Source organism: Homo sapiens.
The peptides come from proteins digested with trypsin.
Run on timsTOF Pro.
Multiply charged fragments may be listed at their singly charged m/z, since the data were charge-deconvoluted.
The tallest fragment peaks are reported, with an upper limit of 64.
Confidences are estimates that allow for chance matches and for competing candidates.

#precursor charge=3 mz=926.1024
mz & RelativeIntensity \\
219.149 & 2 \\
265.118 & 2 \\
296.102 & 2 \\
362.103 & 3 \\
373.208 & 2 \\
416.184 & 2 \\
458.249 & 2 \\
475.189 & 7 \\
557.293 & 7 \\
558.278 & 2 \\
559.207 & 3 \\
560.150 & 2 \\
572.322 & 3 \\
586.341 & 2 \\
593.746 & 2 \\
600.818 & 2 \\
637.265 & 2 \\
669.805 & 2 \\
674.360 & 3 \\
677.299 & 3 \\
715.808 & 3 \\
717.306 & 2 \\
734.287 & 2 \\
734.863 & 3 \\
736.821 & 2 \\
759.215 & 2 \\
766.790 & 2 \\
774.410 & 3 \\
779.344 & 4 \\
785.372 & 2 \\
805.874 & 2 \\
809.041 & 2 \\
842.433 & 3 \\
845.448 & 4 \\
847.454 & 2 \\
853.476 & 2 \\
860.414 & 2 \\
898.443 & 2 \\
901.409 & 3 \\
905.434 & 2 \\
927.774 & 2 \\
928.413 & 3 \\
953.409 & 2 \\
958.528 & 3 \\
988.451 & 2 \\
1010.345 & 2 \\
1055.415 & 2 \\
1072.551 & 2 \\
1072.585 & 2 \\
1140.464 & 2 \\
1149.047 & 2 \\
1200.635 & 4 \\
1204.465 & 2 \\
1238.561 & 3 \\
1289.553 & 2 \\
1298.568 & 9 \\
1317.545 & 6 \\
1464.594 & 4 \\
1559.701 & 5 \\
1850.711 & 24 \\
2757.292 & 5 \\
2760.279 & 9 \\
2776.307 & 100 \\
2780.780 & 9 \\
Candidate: HDQC(cam)KC(cam)ENLIMFQNLANEEVRK
ID confidence: 0.90
Modifications: carbamidomethylation on C4 and carbamidomethylation on C6
Elemental formula: C115H186N36O38S3
Backbone bonds with an ion: 7 of 21
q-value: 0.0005
Observed mass: 2775.285 Da
Order not fixed by the main ion series: H1-I10, N17-K22
Explained peaks: y10^2+ = 600.818, y11^2+ = 674.360, y6 = 774.410, y7 = 845.448, y8 = 958.528, y9 = 1072.585, y10 = 1200.635, b10 = 1298.568, prec = 2776.307